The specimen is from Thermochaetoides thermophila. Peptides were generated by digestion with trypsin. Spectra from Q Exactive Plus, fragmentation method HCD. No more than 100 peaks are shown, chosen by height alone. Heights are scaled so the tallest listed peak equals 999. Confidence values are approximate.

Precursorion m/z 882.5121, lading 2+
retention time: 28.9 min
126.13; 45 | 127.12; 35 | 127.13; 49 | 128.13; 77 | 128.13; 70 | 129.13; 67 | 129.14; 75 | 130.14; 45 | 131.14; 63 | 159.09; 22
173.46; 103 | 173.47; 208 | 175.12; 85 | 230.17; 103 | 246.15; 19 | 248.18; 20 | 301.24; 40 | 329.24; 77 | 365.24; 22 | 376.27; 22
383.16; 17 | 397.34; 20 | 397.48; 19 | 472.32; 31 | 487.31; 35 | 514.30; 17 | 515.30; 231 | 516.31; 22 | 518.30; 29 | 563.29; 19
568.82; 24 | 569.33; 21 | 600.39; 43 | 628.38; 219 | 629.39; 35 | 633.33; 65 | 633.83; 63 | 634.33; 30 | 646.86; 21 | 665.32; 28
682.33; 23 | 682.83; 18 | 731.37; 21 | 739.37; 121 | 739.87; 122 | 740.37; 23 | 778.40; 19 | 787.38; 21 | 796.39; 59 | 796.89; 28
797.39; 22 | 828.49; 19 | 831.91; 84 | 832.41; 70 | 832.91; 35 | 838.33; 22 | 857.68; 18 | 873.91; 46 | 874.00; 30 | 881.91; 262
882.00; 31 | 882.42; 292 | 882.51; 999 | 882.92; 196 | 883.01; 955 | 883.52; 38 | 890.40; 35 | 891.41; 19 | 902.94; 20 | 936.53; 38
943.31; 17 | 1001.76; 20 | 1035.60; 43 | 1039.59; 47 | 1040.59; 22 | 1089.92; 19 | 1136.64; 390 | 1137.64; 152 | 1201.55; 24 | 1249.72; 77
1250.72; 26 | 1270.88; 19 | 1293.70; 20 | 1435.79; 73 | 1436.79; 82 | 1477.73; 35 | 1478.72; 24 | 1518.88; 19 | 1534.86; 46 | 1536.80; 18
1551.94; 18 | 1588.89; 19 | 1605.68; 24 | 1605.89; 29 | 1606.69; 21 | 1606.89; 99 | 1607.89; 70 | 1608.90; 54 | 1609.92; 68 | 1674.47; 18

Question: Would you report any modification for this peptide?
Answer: Yes - a TMT 6/10/11-plex tag on the N-terminus.

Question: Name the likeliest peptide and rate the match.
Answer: (+229.16)-VGELPPNVQEIIAR
Chance of being right: 0.99

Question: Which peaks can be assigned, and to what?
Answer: 126.13 [reporter ion]; 127.12 [reporter ion]; 127.13 [reporter ion]; 128.13 [reporter ion]; 128.13 [reporter ion]; 129.13 [reporter ion]; 129.14 [reporter ion]; 130.14 [reporter ion]; 131.14 [reporter ion]; 175.12 [y1]; 230.17 [intact tag]; 246.15 [y2]; 301.24 [a1]; 329.24 [b1]; 472.32 [y4]; 487.31 [a3]; 515.30 [b3]; 516.31 [b3 isotope]; 568.82 [y10^2]; 569.33 [y10^2 isotope]; 600.39 [a4]; 628.38 [b4]; 629.39 [b4 isotope]; 665.32 [internal-PPNVQE]; 828.49 [y7]; 874.00 [parent-NH3^2]; 882.51 [parent^2]; 883.01 [parent^2 isotope]; 883.52 [parent^2 2nd isotope]; 936.53 [b7]; 1035.60 [b8]; 1039.59 [y9]; 1040.59 [y9 isotope]; 1136.64 [y10]; 1137.64 [y10 isotope]; 1249.72 [y11]; 1250.72 [y11 isotope]; 1435.79 [y13]; 1436.79 [y13 isotope]; 1518.88 [b12]

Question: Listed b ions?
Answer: b1, b3, b4, b7, b8 and b12.

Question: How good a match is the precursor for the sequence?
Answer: -2.7 ppm, based on a calculated m/z of 882.5145.

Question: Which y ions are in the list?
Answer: y1, y2, y4, y7, y9, y10, y11 and y13.

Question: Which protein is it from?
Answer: Homoaconitase, mitochondrial (CTHT_0069590, G0SHD0, Chaetomium thermophilum), residues 765 to 778.